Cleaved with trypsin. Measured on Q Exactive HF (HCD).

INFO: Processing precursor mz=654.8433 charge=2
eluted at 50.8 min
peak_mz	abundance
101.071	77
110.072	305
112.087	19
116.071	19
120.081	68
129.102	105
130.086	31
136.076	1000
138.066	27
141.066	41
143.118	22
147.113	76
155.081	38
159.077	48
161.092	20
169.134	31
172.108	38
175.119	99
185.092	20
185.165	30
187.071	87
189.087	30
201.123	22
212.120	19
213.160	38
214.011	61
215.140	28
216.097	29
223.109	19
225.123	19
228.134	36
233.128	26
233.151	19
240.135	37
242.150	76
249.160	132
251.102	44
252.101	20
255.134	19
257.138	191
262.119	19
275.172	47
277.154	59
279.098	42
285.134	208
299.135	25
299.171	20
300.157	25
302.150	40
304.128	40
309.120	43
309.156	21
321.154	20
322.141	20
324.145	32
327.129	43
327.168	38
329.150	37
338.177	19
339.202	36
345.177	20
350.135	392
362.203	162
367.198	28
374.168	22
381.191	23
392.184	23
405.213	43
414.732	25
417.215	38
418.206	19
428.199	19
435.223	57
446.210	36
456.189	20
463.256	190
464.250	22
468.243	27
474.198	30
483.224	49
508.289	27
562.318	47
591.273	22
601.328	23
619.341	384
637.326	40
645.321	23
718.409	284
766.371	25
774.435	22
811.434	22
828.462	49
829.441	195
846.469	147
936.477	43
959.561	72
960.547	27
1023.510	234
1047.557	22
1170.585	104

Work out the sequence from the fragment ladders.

Converting the precursor at m/z 654.8433 (2+) to neutral mass gives 1307.672 Da.

The y ions, taken from the C-terminus, build up from water plus a proton (19.018):
y1 147.113: +128.095 = K
y2 275.172: +128.059 = Q
y3 362.203: +87.031 = S
y4 463.256: +101.053 = T
y5 562.318: +99.062 = V
y6 619.341: +57.023 = G
y7 718.409: +99.068 = V
y8 846.469: +128.060 = Q
y9 959.561: +113.092 = L/I
Remaining mass between the last y ion and MH+: 349.12 = an open gap

b ladder, read from the N-terminal end, beginning with a proton (1.007):
b(n) 187.071: +186.064 = a gap that could be W, or A + D, or E + G
b(n) 350.135: +163.064 = Y
b(n) 591.273: +241.138 = a gap that could be L/I + Q

Partial sequence: [186.064]YLQVGVTSQK. L is written for L/I.

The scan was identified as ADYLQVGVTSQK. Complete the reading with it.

Gap 186.064 -> AD (186.064)
The peptide's calculated mass is 1307.672 Da.

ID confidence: 99%
What each peak is:
101.07  Q immonium
129.10  y1-H2O
130.09  y1-NH3
136.08  Y immonium
147.11  y1
159.08  a2
161.09  internal-TS-CO
187.07  b2
189.09  internal-TS
201.12  internal-VT
216.10  internal-SQ
228.13  internal-QV
242.15  internal-LQ
249.16  internal-YL-CO
251.10  internal-DY-CO
275.17  y2
277.15  internal-YL
279.10  internal-DY
322.14  a3
345.18  y3-NH3
350.14  b3
362.20  y3
392.18  internal-DYL
405.21  internal-YLQ
414.73  y8-H2O(2+)
463.26  y4
562.32  y5
591.27  b5
601.33  y6-H2O
619.34  y6
718.41  y7
828.46  y8-H2O
829.44  y8-NH3
846.47  y8
959.56  y9